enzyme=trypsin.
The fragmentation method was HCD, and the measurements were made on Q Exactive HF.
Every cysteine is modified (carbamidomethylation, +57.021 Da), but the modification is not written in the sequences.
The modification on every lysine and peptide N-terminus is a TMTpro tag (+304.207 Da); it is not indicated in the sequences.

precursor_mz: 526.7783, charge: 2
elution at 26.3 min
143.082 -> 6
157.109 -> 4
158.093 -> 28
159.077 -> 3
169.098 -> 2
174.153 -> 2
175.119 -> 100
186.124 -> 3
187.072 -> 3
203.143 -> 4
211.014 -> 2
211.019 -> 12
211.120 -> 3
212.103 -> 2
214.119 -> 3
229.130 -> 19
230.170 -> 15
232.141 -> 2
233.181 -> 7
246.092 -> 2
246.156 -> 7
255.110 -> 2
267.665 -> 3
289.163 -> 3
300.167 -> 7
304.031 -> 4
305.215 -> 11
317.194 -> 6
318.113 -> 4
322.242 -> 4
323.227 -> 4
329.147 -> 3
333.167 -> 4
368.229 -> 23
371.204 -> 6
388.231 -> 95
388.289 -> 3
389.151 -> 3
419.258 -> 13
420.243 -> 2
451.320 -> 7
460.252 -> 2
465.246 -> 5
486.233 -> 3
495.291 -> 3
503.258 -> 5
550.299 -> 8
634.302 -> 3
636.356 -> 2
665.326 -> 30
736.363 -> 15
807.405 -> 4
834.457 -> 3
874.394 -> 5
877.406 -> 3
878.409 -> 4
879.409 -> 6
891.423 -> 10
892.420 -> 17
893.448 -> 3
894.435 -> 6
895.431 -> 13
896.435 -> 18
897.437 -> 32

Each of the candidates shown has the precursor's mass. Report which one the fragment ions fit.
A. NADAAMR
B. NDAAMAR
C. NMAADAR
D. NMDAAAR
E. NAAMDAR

D, i.e. NMDAAAR.

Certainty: 99%
Interpreted peaks:
int AA 143.082
y1-H2O+ 157.109
y1-NH3+ 158.093
int DA-CO 159.077
y1+ 175.119
int DA 187.072
int AAA 214.119
y2-NH3+ 229.130
y2+ 246.156
y3-NH3+ 300.167
whole tag 305.215
y3+ 317.194
int MDA 318.113
int DAAA 329.147
y4-NH3+ 371.204
y4+ 388.231
int MDAA 389.151
b1+ 419.258
y5-NH3+ 486.233
y5+ 503.258
b2+ 550.299
y6+ 634.302
b3+ 665.326
b4+ 736.363
b5+ 807.405